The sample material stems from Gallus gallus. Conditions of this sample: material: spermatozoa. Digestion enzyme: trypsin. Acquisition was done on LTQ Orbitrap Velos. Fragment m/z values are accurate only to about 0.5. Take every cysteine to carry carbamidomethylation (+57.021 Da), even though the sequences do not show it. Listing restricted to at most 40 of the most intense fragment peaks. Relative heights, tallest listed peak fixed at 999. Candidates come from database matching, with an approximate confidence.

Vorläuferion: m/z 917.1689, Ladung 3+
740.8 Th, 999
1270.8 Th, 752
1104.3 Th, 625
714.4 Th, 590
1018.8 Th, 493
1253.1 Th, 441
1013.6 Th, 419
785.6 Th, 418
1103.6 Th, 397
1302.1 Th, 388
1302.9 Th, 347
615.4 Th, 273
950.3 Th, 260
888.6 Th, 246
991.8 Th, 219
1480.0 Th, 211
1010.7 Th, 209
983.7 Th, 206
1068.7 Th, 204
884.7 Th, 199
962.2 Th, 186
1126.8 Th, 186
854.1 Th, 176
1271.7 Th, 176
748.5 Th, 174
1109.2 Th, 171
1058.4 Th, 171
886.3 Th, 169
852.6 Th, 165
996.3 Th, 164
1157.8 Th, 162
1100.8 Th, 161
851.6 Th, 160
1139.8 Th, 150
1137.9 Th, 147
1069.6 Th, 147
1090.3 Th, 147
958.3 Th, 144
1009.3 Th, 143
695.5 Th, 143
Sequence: AVKNAIEDGCVIPGAGALEVAVANALVK
Probability correct: 0.90
Modified residues: only the fixed ones
Precursor mass error: +0.2 ppm
Intensity explained: 56%
Bonds covered: 12 of 27
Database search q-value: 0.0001
Measured neutral mass: 2748.485 Da
Order not shown by the fragments: A1-V11, P13-A15, G16-A17, N24-L26
What each peak is:
y6 615.4
y7 +V 714.4
y8 +A 785.6
y9 +V 884.7
y10 +E 1013.6
y11 +L 1126.8
y16 1480.0
y16^2+ 740.8
b11 1157.8
b12 +I 1270.8
b15^2+ +PGA 748.5
b21^2+ 1018.8
b23^2+ +VA 1103.6
b26^2+ +NAL 1253.1
b27^2+ +V 1302.1
b12 13C 1271.7